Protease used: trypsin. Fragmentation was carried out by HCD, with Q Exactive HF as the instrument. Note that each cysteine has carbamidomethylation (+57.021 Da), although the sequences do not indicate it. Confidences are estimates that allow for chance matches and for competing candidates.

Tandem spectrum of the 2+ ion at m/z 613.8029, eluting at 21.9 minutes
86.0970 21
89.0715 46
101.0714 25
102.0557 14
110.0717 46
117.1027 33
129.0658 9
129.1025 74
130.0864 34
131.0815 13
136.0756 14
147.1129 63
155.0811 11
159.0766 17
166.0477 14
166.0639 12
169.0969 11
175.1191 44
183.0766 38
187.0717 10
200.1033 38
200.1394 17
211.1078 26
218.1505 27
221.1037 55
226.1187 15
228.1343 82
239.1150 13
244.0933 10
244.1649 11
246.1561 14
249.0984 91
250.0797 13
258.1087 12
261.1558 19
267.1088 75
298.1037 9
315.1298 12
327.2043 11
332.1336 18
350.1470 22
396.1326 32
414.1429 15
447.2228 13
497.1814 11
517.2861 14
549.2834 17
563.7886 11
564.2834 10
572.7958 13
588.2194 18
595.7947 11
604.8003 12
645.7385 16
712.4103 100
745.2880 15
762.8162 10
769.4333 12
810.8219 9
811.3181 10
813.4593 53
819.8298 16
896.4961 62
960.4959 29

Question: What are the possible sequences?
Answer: EHM[+15.9949]TPQQLAR (confident)

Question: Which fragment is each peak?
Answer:
175.1191 y1 +R
246.1561 y2 +A
712.4103 y6
813.4593 y7 +T
960.4959 y8 +M[+15.9949]
549.2834 y9^2 +H
267.1088 b2 +EH
414.1429 b3 +M[+15.9949]
896.4961 y8-CH4SO
249.0984 b2-H2O
350.1470 b3-CH4SO
396.1326 b3-H2O
497.1814 b4-H2O
102.0557 a1
239.1150 a2
604.8003 precursor-H2O^2
86.0970 imm(L/I)
101.0714 imm(Q)
110.0717 imm(H)

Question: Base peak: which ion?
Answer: Identity of m/z 712.4103: y6 - the last 6 residues (PQQLAR), charge 1+.